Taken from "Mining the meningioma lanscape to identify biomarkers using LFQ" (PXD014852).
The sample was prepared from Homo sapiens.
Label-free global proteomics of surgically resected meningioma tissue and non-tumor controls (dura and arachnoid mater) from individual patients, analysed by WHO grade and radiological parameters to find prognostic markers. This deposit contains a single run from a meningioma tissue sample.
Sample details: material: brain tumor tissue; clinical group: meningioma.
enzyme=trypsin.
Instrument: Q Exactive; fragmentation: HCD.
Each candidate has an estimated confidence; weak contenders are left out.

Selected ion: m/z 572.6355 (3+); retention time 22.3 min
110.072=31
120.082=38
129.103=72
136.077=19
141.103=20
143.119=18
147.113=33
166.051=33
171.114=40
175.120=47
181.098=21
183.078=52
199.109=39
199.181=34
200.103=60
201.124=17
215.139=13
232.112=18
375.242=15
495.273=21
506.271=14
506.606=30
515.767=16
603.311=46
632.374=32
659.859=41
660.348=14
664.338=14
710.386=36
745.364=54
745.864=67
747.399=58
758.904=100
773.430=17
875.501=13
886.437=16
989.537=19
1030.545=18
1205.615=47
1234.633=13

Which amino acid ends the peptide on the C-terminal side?
Arginine, i.e. R.

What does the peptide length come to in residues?
16 residues long.

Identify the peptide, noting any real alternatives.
{"AQPTITDNKDGTVTVR": 0.99}

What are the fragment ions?
y_1 (175.12), y_3 (375.24), y_6 (632.37), y_7 (747.40), y_8 (875.50), y_9 (989.54), y_9²⁺ (495.27), y_11 (1205.62), y_11²⁺ (603.31), y_12²⁺ (659.86), y_13²⁺ (710.39), y_14²⁺ (758.90), y_14³⁺ (506.27), b_2 (200.10), b_2-NH3 (183.08), int. PT-CO (171.11), int. PT-H2O (181.10), int. PT (199.11), int. TV (201.12), int. TI (215.14)